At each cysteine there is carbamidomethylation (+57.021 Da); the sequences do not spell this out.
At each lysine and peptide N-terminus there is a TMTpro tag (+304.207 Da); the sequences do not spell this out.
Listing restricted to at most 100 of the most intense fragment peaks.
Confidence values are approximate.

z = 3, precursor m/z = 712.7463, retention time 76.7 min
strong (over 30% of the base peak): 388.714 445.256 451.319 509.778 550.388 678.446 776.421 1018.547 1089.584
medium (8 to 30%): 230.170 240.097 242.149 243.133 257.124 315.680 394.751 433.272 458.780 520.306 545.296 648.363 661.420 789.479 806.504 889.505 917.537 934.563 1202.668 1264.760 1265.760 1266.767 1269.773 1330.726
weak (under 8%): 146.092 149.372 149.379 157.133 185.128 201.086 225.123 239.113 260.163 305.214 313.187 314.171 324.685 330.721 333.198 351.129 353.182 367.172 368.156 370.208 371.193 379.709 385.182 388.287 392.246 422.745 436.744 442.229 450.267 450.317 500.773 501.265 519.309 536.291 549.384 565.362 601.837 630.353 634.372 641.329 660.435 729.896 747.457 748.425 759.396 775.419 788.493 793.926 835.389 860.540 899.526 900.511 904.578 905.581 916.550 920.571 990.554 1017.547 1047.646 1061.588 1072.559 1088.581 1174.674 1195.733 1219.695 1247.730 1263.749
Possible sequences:
  QSQQLEALQQQVK - 99%
Elemental formula: C80[13C]14H160N22[15N]4O29; Precursor mass error: -1.2 ppm; From protein: Ankycorbin (RAI14, Q9P0K7); Protein's organism: Homo sapiens; Observed mass: 2135.217 Da
Assignments:
451.319: y1
776.421: b4
550.388: y2
1089.584: b7
1018.547: b6
678.446: y3
648.363: b3
1202.668: b8
806.504: y4
889.505: b5
433.272: b1
789.479: y4-NH3
934.563: y5
917.537: y5-NH3
661.420: y3-NH3
257.124: internal QQ
1330.726: b9
520.306: b2
243.133: internal LE
242.149: internal QL
314.171: internal LEA
371.193: internal QLE
305.214: intact tag
788.493: y4-H2O
1047.646: y6
990.554: a6
370.208: internal QQL
630.353: b3-H2O
385.182: internal QQQ
185.128: internal AL
157.133: internal AL-CO
660.435: y3-H2O
748.425: a4
1174.674: a8
353.182: internal QLE-H2O
1072.559: b7-NH3
201.086: internal EA
1061.588: a7
442.229: internal QLEA
313.187: internal ALQ
225.123: internal LE-H2O
759.396: b4-NH3
1247.730: y8

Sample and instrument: Material from Homo sapiens was analysed. The study asks how threonine and the tRNA t6A-modifying enzyme YRDC support elevated translation in glioblastoma stem cells. Proteomes of patient-derived glioblastoma stem cells grown in control or threonine-altered medium were compared using multiplexed TMTpro labelling. Sample details: strain: GSC456; material: glioblastoma stem cells; health: glioblastoma; fraction: 04. Proteins were cut into peptides with trypsin. The peptide ions were fragmented by HCD; the mass spectrometer was Orbitrap Fusion Lumos.